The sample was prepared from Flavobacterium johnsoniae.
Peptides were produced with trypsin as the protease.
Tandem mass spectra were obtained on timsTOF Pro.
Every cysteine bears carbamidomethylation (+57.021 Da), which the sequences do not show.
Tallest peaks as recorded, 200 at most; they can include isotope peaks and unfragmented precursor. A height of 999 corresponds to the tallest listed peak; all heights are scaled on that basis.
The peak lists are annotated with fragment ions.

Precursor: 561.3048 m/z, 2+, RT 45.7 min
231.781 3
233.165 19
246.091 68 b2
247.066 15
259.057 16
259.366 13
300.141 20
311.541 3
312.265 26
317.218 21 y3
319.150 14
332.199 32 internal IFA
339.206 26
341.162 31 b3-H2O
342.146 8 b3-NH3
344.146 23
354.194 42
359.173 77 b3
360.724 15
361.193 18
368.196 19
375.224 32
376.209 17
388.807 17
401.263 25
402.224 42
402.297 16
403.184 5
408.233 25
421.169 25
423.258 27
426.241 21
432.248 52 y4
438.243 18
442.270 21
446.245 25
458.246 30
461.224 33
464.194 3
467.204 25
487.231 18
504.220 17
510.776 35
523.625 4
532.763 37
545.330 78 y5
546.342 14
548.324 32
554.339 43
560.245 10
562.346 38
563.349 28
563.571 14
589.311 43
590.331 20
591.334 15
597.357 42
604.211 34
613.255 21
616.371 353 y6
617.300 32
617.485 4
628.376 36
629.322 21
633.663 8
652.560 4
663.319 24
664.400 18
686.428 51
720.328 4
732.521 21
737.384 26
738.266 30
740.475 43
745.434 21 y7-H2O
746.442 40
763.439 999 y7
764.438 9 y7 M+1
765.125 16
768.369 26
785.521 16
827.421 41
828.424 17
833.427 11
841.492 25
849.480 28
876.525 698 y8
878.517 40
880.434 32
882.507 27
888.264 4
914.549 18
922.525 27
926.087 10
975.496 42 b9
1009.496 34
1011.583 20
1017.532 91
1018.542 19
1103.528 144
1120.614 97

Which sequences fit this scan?
NMIFALDGIK
Posterior probability: 0.99

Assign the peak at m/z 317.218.
mz=317.218; ion=y3; description=the last 3 residues (GIK), charge 1+

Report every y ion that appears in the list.
y3, y4, y5, y6, y7 and y8.